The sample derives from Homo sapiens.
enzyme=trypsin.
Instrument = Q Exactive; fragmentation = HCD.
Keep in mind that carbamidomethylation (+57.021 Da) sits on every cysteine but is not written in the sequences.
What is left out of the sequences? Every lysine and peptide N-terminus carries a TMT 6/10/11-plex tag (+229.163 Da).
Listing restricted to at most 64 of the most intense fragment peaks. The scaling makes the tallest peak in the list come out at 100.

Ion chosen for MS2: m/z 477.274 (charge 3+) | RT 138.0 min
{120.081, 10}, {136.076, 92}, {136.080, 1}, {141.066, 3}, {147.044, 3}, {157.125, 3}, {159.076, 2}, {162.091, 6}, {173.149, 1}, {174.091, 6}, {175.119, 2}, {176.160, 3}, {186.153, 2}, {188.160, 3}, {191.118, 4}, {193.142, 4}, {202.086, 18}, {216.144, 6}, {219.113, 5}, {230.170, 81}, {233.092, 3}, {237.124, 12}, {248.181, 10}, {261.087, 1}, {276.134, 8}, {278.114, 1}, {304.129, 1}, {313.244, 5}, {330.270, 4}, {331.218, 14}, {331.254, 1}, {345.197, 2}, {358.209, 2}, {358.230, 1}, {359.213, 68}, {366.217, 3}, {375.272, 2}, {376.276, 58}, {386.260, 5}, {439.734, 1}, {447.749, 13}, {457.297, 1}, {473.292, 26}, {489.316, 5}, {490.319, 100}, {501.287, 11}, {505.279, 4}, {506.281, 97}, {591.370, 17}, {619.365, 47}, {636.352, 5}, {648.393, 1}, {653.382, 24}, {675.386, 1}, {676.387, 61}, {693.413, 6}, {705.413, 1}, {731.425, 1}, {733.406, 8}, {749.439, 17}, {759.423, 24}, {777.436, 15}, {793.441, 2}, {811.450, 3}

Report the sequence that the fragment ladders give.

The neutral mass of the precursor (m/z 477.274, 3+) is 1428.800 Da.

y series, read from the C-terminus, starting from water plus a proton (19.018):
y1 376.276: +357.258 = K(+229.16)
y2 490.319: +114.043 = N
y3 653.382: +163.063 = Y
y5 811.450: +158.068 = a gap that may be A + S, or G + T (this step gives no order)
Between the last y ion and the whole peptide (MH+): 618.36 = residues left unassigned

The b ions, taken from the N-terminus, build up from a proton (1.007):
b1 359.213: +358.206 = E with the terminal +229.16
b2 506.281: +147.068 = F
b3 619.365: +113.084 = L/I
b4 676.387: +57.022 = G
b5 777.436: +101.049 = T
Subtract the last b ion from the whole peptide (MH+, less water): 634.36 = residues left unassigned

Peptide match EFLGTYNK; calc. mass 1428.802 Da. Note that the steps do not separate L from I.

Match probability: 99%
Assignments:
- y2, 490.319
- b2, 506.281
- imm Y, 136.076
- intact tag, 230.170
- b1, 359.213
- b4, 676.387
- y1, 376.276
- b3, 619.365
- y2-NH3, 473.292
- b5-H2O, 759.423
- y3, 653.382
- a5, 749.439
- a3, 591.370
- b5, 777.436
- a1, 331.218
- imm F, 120.081
- y3-NH3, 636.352
- y5, 811.450
- internal-GT-H2O, 141.066
- internal-GT, 159.076
- y5-H2O, 793.441
- internal-YN, 278.114
- a4, 648.393